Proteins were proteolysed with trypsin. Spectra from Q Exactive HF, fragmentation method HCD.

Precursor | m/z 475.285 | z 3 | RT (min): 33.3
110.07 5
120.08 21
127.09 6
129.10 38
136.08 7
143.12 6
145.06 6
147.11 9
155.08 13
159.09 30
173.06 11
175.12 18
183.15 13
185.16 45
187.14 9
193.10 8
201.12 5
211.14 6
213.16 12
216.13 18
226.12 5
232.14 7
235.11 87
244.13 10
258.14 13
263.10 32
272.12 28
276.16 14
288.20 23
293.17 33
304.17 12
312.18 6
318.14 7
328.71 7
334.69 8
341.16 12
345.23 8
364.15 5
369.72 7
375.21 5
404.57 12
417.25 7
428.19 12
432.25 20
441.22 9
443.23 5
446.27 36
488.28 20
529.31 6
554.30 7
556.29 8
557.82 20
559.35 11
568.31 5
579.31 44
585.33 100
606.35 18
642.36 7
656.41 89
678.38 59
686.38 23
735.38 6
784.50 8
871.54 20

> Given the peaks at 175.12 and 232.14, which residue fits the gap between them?
The spacing of 57.02 matches glycine (G), whose residue mass is 57.02.

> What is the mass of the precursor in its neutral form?
Neutral mass = 3 × (m/z − 1.00728) = 1422.833 Da.

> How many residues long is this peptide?
13 residues.

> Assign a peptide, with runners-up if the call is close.
1) LVPGWSKPITIGR | 99%

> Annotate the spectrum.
{"y(1)": 175.12, "y(2)": 232.14, "y(3)": 345.23, "y(4)": 446.27, "y(5)": 559.35, "y(6)": 656.41, "y(6)²⁺": 328.71, "y(7)": 784.50, "y(8)": 871.54, "y(9)²⁺": 529.31, "y(10)²⁺": 557.82, "y(11)²⁺": 606.35, "y(11)³⁺": 404.57, "b(2)": 213.16, "a(2)": 185.16, "PGW internal": 341.16, "PGWS internal": 428.19, "PGWSK internal": 556.29, "immonium W": 159.09}
Looks chimeric with: DFTPAELR [z=2] - b(2) 263.10, y(2) 288.20, b(3) 364.15, y(3) 417.25, y(4) 488.28, y(5) 585.33, y(6) 686.38